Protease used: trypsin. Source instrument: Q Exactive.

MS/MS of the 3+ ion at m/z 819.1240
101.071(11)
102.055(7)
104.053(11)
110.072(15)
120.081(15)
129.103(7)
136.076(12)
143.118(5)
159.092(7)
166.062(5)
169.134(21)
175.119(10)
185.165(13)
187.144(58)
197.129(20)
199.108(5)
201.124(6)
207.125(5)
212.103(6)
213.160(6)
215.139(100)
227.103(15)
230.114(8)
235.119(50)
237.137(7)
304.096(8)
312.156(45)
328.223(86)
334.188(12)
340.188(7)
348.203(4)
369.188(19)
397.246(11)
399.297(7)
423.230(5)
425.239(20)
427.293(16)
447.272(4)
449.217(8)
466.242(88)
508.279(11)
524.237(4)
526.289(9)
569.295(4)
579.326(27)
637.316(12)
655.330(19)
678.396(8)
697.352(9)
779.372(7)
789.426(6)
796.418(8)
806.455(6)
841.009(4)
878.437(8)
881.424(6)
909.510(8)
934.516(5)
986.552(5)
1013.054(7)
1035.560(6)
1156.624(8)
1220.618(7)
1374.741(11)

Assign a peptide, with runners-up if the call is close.
TILVPVDITEPELTQQVIPHVN (firm, 99%)

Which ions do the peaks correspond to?
369.188 y3 | 466.242 y4 | 579.326 y5 | 678.396 y6 | 806.455 y7 | 934.516 y8 | 1035.560 y9 | 1374.741 y12 | 215.139 b2 | 328.223 b3 | 427.293 b4 | 449.217 y4-17 | 789.426 y7-17 | 197.129 b2-18 | 187.144 a2 | 399.297 a4 | 185.165 int(LV-28) | 199.108 int(EP-28) | 207.125 int(PH-28) | 212.103 int(TQ-18) | 213.160 int(LV) | 227.103 int(EP) | 230.114 int(TQ) | 235.119 int(PH) | 237.137 int(HV) | 312.156 int(PVD) | 334.188 int(PHV) | 340.188 int(PEL) | 348.203 int(IPH) | 425.239 int(PVDI) | 447.272 int(VIPH) | 526.289 int(PVDIT) | 569.295 int(PELTQ) | 655.330 int(PVDITE) | 697.352 int(PELTQQ) | 101.071 Imm-Q | 102.055 Imm-E | 110.072 Imm-H

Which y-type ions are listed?
y3, y4, y5, y6, y7, y8, y9 and y12.

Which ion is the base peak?
At m/z 215.139: b2, corresponding to the first 2 residues (TI), charge 1+.